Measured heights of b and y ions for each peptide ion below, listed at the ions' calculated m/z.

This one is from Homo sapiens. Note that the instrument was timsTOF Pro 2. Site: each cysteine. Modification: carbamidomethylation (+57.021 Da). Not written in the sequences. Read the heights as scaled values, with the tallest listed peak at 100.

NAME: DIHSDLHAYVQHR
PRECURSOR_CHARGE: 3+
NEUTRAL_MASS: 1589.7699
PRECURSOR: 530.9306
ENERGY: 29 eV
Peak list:
- (312.178 60) (y(2))
- (366.177 71) (b(3))
- (409.693 64) (b(7)++)
- (440.236 53) (y(3))
- (453.209 52) (b(4))
- (455.736 53) (y(7)++)
- (539.305 55) (y(4))
- (568.236 75) (b(5))
- (613.307 32) (y(10)++)
- (681.320 79) (b(6))
- (681.837 75) (y(11)++)
- (702.368 100) (y(5))
- (773.405 64) (y(6))
- (818.379 74) (b(7))
- (1225.607 48) (y(10))

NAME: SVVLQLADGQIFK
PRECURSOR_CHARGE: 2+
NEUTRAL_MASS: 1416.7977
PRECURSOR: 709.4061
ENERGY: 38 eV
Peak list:
- (187.108 50) (b(2))
- (286.176 74) (b(3))
- (294.181 25) (y(2))
- (399.260 50) (b(4))
- (407.265 22) (y(3))
- (527.319 22) (b(5))
- (535.324 35) (y(4))
- (592.345 36) (y(5))
- (640.403 19) (b(6))
- (707.372 36) (y(6))
- (778.409 100) (y(7))
- (826.467 31) (b(8))
- (883.488 17) (b(9))
- (891.493 82) (y(8))
- (1019.552 20) (y(9))
- (1132.636 19) (y(10))
- (1231.704 30) (y(11))

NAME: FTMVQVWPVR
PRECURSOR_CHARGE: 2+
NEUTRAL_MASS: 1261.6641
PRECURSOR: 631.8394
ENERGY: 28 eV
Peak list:
- (249.123 30) (b(2))
- (371.240 38) (y(3))
- (380.164 7) (b(3))
- (479.232 35) (b(4))
- (557.319 56) (y(4))
- (607.291 23) (b(5))
- (656.388 34) (y(5))
- (706.359 21) (b(6))
- (784.446 100) (y(6))
- (883.515 38) (y(7))
- (892.439 11) (b(7))
- (989.491 10) (b(8))
- (1014.555 52) (y(8))
- (1088.560 17) (b(9))
- (1115.603 7) (y(9))

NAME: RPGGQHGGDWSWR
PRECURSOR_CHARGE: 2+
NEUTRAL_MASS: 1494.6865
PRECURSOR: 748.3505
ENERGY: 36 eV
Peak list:
- (368.204 39) (b(4))
- (496.263 29) (b(5))
- (634.310 100) (y(4))
- (749.337 57) (y(5))
- (862.391 35) (b(9))
- (863.379 17) (y(7))
- (1000.438 24) (y(8))
- (1048.471 26) (b(10))
- (1135.503 22) (b(11))
- (1339.593 12) (y(12))

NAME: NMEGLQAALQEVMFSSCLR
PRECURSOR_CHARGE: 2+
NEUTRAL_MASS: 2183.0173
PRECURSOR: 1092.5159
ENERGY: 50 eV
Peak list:
- (375.133 46) (b(3))
- (432.155 58) (b(4))
- (448.234 49) (y(3))
- (535.266 64) (y(4))
- (545.239 100) (b(5))
- (622.298 41) (y(5))
- (673.297 17) (b(6))
- (744.334 32) (b(7))
- (769.366 32) (y(6))
- (815.372 48) (b(8))
- (900.407 63) (y(7))
- (928.456 42) (b(9))
- (999.475 30) (y(8))
- (1128.518 34) (y(9))
- (1185.557 27) (b(11))
- (1256.576 45) (y(10))
- (1369.660 33) (y(11))
- (1440.697 35) (y(12))

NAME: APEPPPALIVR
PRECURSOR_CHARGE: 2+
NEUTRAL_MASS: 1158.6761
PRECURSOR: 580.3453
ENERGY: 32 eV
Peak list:
- (298.140 92) (b(3))
- (395.193 53) (b(4))
- (571.393 35) (y(5))
- (668.445 100) (y(6))
- (765.498 78) (y(7))
- (773.419 46) (b(8))
- (862.551 43) (y(8))
- (991.594 51) (y(9))
- (1088.646 45) (y(10))

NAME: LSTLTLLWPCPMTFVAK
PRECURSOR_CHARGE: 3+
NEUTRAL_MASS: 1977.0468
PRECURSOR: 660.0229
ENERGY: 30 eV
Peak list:
- (464.287 58) (y(4))
- (525.759 100) (y(9)++)
- (565.334 32) (y(5))
- (629.387 56) (b(6))
- (696.375 18) (y(6))
- (793.428 47) (y(7))
- (928.550 37) (b(8))
- (953.458 10) (y(8))
- (1050.511 53) (y(9))
- (1185.634 37) (b(10))

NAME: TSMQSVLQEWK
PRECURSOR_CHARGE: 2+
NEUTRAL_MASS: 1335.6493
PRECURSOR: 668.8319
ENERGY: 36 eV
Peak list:
- (333.192 24) (y(2))
- (462.235 47) (y(3))
- (590.293 35) (y(4))
- (634.286 30) (b(6))
- (703.377 87) (y(5))
- (802.446 53) (y(6))
- (889.478 57) (y(7))
- (1017.536 100) (y(8))
- (1148.577 28) (y(9))